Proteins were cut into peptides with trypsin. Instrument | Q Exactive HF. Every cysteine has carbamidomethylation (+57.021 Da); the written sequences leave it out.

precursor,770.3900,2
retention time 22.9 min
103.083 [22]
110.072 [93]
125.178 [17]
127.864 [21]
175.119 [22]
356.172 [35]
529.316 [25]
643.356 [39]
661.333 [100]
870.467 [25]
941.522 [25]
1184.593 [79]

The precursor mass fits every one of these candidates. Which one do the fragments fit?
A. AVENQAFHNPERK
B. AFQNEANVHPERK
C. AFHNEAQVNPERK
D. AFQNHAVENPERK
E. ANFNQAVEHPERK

Choice C, AFHNEAQVNPERK.

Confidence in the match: 99%
Peak identities: 661.333: y11++; 110.072: immonium H; 1184.593: y10; 643.356: y5; 356.172: b3; 870.467: y7; 529.316: y4; 941.522: y8